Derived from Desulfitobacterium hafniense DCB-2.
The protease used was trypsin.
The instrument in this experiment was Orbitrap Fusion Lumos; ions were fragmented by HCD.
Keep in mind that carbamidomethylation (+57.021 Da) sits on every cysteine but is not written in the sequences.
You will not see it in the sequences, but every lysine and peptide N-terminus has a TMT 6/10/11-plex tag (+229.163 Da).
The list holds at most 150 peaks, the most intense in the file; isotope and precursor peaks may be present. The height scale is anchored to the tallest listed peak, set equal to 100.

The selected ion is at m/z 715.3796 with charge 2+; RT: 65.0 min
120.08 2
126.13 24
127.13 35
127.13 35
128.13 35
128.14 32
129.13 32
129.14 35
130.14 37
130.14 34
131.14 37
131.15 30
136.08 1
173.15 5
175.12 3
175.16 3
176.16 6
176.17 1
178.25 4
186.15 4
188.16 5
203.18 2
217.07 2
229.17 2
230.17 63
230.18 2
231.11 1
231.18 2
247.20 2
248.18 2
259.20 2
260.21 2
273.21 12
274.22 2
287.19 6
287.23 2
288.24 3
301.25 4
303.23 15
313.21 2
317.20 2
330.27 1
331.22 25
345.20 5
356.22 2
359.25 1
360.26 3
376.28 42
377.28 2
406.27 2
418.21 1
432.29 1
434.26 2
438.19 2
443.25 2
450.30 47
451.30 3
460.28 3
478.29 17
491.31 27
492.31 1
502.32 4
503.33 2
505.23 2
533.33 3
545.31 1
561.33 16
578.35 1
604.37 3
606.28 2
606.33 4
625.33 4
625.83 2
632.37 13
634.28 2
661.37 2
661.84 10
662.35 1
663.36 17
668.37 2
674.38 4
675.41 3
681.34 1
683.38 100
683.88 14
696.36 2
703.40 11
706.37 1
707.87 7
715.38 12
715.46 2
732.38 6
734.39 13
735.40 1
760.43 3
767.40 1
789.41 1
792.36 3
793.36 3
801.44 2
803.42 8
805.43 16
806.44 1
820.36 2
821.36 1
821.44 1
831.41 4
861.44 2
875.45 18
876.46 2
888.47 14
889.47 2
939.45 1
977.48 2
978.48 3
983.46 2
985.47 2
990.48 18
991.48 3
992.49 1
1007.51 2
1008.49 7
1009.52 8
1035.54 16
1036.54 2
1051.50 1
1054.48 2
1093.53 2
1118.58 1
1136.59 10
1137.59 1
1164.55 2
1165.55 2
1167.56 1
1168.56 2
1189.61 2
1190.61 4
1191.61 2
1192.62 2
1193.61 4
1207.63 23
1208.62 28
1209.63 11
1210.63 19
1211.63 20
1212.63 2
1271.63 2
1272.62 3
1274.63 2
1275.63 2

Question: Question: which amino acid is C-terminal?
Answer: Lysine, symbol K.

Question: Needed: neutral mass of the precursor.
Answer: Multiplying (m/z − 1.00728) by 2 gives a neutral mass of 1428.745 Da.

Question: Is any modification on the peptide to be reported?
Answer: Yep: oxidation on M3.

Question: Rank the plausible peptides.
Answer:
#1 TFM[Oxidation]AAGDDK, 99%

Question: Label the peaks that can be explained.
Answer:
| m/z | ion |
|---|---|
| 120.08 | imm F |
| 126.13 | reporter |
| 127.13 | reporter |
| 127.13 | reporter |
| 128.13 | reporter |
| 128.14 | reporter |
| 129.13 | reporter |
| 129.14 | reporter |
| 130.14 | reporter |
| 130.14 | reporter |
| 131.14 | reporter |
| 131.15 | reporter |
| 230.17 | intact tag |
| 231.18 | intact tag+i |
| 303.23 | a(1) |
| 331.22 | b(1) |
| 359.25 | y(1)-NH3 |
| 376.28 | y(1) |
| 377.28 | y(1)+i |
| 450.30 | a(2) |
| 451.30 | a(2)+i |
| 460.28 | b(2)-H2O |
| 478.29 | b(2) |
| 491.31 | y(2) |
| 492.31 | y(2)+i |
| 561.33 | b(3)-CH4SO |
| 606.33 | y(3) |
| 625.33 | b(3) |
| 632.37 | b(4)-CH4SO |
| 663.36 | y(4) |
| 668.37 | a(4) |
| 683.38 | p-CH4SO²⁺ |
| 683.88 | p-CH4SO²⁺+i |
| 696.36 | b(4) |
| 703.40 | b(5)-CH4SO |
| 706.37 | p-H2O²⁺ |
| 715.38 | p²⁺ |
| 734.39 | y(5) |
| 735.40 | y(5)+i |
| 760.43 | b(6)-CH4SO |
| 767.40 | b(5) |
| 805.43 | y(6) |
| 806.44 | y(6)+i |
| 875.45 | b(7)-CH4SO |
| 876.46 | b(7)-CH4SO+i |
| 888.47 | y(7)-CH4SO |
| 889.47 | y(7)-CH4SO+i |
| 939.45 | b(7) |
| 990.48 | b(8)-CH4SO |
| 991.48 | b(8)-CH4SO+i |
| 992.49 | b(8)-CH4SO+2i |
| 1035.54 | y(8)-CH4SO |
| 1036.54 | y(8)-CH4SO+i |
| 1054.48 | b(8) |

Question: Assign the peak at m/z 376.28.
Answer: m/z 376.28, ion y(1), the last residue (K), charge 1+.

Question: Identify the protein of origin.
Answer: TRAP dicarboxylate transporter-DctP subunit (Dhaf_1793, B8FQE9), residues 142 to 150.